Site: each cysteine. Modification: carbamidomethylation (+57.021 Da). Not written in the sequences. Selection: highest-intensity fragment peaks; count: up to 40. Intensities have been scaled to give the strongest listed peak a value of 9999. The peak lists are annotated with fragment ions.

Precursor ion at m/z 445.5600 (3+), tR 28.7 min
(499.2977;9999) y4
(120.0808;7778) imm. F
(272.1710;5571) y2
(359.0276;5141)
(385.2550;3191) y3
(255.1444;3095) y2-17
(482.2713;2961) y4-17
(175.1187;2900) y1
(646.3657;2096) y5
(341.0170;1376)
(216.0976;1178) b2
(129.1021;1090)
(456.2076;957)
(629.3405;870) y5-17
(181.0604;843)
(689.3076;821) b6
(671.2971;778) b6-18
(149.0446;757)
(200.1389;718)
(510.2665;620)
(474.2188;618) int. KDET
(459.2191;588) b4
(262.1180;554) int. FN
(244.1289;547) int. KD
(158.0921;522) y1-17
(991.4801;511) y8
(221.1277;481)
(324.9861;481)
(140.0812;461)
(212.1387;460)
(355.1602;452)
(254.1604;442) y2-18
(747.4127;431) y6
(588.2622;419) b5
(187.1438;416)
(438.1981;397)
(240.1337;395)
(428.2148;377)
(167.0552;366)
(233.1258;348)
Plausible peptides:
1. SQKDETFNLPR: confident, 99%
Modifications: none | Chemical formula: C57H91N17O20 | Mass error: -3.3 ppm | Cleavages seen: 9 of 10 | Protein match: Guanylate-binding protein 1 (GBP1, P32455) | Location: 213-223 | Species: Homo sapiens

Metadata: Sample organism: Homo sapiens. Fragmentation by HCD.